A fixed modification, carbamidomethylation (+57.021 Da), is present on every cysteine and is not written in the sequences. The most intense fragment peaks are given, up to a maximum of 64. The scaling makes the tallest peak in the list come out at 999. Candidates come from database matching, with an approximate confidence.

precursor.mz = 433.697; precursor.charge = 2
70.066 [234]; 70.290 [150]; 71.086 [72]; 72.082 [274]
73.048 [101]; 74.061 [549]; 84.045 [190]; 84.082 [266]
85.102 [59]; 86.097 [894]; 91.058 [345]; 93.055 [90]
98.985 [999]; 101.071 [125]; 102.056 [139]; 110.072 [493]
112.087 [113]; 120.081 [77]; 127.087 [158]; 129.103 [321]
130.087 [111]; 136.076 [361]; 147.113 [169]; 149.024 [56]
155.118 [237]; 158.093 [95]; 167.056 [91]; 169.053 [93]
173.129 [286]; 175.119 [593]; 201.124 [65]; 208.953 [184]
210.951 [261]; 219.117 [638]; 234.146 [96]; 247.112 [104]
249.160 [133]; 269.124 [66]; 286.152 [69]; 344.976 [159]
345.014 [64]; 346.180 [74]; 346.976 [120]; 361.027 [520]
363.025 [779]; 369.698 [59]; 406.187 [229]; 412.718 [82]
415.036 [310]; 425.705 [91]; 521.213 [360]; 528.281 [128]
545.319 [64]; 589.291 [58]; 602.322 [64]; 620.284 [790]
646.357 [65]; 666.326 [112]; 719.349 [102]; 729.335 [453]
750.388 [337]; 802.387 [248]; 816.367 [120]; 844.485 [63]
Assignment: M[Oxidation]VVDCAR
Confidence: 0.98
Modified residues: oxidation on M1; Chemical formula: C33H59N11O12S2; Theoretical neutral mass: 865.3786 Da; Species: Enterobacter cloacae; Residues whose order the peaks leave open: C5-A6
Interpreted peaks:
72.082: imm V
112.087: imm R-NH3
158.093: y1-NH3
175.119: y1
219.117: a2
247.112: b2
346.180: b3
406.187: y3
521.213: y4
620.284: y5
719.349: y6

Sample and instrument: The sample was taken from Enterobacter cloacae. Sample details: strain: ATCC 23355; material: cell lysate; extract: streptavidin enrichment of click-labelled proteins. The proteins had been digested by trypsin. Data acquired on Q Exactive Plus. The software merged each recognised isotope cluster into one peak at charge 1.